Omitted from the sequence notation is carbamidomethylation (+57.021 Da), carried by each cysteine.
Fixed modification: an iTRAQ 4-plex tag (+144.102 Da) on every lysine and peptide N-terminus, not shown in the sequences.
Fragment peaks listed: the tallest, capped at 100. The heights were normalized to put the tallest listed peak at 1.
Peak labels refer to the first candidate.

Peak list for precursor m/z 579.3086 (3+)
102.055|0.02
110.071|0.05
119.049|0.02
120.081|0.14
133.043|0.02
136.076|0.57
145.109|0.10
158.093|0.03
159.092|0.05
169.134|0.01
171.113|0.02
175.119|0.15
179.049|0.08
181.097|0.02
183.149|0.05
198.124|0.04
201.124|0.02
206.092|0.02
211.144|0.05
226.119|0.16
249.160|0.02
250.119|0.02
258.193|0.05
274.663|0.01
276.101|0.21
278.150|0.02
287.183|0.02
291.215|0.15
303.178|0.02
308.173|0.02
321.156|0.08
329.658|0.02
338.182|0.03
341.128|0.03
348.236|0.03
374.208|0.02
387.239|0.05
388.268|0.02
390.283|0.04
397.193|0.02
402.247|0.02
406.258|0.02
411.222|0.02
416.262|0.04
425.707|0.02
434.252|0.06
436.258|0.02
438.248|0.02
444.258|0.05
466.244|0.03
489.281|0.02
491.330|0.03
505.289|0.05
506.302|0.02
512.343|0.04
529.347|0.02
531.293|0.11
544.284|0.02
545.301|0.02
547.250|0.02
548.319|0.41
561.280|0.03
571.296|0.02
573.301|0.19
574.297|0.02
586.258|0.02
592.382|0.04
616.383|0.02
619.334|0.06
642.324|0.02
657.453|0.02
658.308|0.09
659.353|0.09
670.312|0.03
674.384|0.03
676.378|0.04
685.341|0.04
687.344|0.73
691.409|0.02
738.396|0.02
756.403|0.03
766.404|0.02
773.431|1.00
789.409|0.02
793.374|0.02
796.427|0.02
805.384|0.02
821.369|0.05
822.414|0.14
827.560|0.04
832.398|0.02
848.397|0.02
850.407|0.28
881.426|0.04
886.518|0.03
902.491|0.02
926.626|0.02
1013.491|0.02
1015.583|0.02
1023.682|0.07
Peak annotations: y(6) (773.431) | b(5) (687.344) | imm. Y (136.076) | y(4) (548.319) | b(6) (850.407) | b(4) (573.301) | int(PQ) (226.119) | y(1) (175.119) | a(6) (822.414) | y(4)-NH3 (531.293) | cleaved tag (145.109) | y(5)-NH3 (659.353) | y(2)-NH3 (321.156) | int(LP) (211.144) | b(2) (387.239) | b(1) (258.193) | int(LP-CO) (183.149) | b(3) (444.258) | y(5) (676.378) | int(PQ-CO) (198.124) | a(3) (416.262) | y(1)-NH3 (158.093) | y(2) (338.182) | y(7) (886.518) | y(6)-NH3 (756.403) | b(5)-NH3 (670.312) | int(LPQP) (436.258) | imm. E (102.055) | int(YLP) (374.208) | b(6)-H2O (832.398) | y(4)²⁺ (274.663)
Suggested sequence: IEGENYLPQPIYR
Confidence: firm
Modified residues: only the fixed ones | Elemental formula: C77[13C]3H122N19[15N]O23 | Theoretical neutral mass: 1734.9063 Da | Precursor mass error: -1.3 ppm | Share of listed intensity explained: 66% | Bonds covered: 11 of 12 | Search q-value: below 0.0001 | From protein: Thioredoxin reductase-like selenoprotein T (Selenot, P62342) | Protein positions: 71-83 | Organism: Mus musculus | Observed mass: 1734.904 Da

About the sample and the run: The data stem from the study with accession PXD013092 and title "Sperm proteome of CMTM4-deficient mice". This one is from Mus musculus. Sample details: material: sperm; itraq mix: Cmtm4 knockout and wild type. Protein cleavage by trypsin. Data acquired on Q Exactive.